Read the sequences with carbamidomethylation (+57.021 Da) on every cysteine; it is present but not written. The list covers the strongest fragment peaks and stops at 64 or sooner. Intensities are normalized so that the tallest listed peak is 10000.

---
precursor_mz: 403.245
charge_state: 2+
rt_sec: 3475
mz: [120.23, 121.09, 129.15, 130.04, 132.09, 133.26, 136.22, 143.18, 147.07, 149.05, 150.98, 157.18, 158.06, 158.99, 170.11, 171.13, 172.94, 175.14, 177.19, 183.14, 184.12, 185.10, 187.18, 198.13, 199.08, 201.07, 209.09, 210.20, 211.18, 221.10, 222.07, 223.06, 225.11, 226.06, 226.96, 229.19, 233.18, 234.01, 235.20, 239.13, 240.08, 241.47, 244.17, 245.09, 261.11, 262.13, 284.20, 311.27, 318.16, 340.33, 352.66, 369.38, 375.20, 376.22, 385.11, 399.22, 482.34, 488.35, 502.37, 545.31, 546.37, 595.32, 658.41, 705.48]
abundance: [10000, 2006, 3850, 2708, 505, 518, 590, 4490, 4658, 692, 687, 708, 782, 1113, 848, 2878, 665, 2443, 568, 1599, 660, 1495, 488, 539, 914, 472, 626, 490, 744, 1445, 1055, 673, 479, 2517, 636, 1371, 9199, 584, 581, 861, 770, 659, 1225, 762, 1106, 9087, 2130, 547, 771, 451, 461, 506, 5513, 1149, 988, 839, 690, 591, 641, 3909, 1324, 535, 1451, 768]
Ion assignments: 147.07 -> y1 +K | 262.13 -> y2 +D | 375.20 -> y3 +I | 488.35 -> y4 +I | 545.31 -> y5 +G | 658.41 -> y6 +L | 261.11 -> b2 +FL | 318.16 -> b3 +G | 129.15 -> y1-18 | 233.18 -> a2 | 376.22 -> y3 13C | 546.37 -> y5 13C
Hits:
1. FLGIIDK (0.99)
Modified residues: none | Molecular formula: C39H64N8O10 | Backbone bonds with an ion: 6 of 6 | Source protein: tRNA-2-methylthio-N(6)-dimethylallyladenosine synthase (miaB, A0QVX5) | Location: 309-315 | Neutral mass: 804.475 Da | Residues the ladder does not order: none

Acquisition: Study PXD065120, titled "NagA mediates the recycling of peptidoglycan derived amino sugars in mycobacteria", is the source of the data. Organism(s): Mycolicibacterium smegmatis. Recorded for this sample: material: whole cells; medium: Middlebrook 7H9; time: mid-exponential phase (OD600 0.8); genotype: nagA deletion mutant. The peptides come from proteins digested with trypsin. Which instrument? Orbitrap Fusion. Low-resolution MS/MS; allow 0.5 m/z on fragment masses.